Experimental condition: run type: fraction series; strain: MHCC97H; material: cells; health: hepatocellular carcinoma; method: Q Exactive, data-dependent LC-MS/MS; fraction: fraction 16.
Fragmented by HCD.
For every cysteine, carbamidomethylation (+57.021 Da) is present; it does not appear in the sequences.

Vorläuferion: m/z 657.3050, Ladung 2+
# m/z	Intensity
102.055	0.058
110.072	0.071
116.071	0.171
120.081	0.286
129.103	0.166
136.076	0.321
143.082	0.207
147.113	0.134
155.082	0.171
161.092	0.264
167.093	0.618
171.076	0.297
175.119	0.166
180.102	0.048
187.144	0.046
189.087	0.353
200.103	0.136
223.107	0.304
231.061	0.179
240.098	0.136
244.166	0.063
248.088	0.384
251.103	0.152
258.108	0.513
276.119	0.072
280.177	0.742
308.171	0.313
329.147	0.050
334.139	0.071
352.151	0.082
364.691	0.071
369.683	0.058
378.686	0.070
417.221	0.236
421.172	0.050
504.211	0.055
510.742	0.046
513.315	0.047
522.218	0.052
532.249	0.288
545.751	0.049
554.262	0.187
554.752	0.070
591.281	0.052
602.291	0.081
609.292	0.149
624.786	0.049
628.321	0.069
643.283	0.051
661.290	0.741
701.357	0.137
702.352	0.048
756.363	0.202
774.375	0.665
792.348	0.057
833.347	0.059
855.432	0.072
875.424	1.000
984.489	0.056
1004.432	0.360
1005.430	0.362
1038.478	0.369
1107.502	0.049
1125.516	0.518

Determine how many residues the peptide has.
The peptide has 11 residues.

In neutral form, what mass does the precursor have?
That works out to 1312.595 Da: (m/z − 1.00728) × 2.

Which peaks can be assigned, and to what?
175.119 [y1 +R], 417.221 [y3 +QN], 532.249 [y4 +D], 661.290 [y5 +E], 774.375 [y6 +L], 875.424 [y7 +T], 1038.478 [y8 +Y], 1125.516 [y9 +S], 189.087 [b2 +ST], 276.119 [b3 +S], 643.283 [y5-H2O], 756.363 [y6-H2O], 378.686 [y6-H2O^2+], 510.742 [y8-H2O^2+], 1107.502 [y9-H2O], 554.262 [y9-H2O^2+], 554.752 [y9-NH3^2+], 171.076 [b2-H2O], 258.108 [b3-H2O], 421.172 [b4-H2O], 522.218 [b5-H2O], 161.092 [a2], 223.107 [internal SY-CO], 251.103 [internal SY], 334.139 [internal TSY-H2O], 352.151 [internal TSY], 102.055 [immonium E], 136.076 [immonium Y]

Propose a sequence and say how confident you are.
1. STSYTLEDQNR (99%)

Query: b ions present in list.
b2 and b3.

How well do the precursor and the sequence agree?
+4.5 ppm, based on a calculated m/z of 657.3020.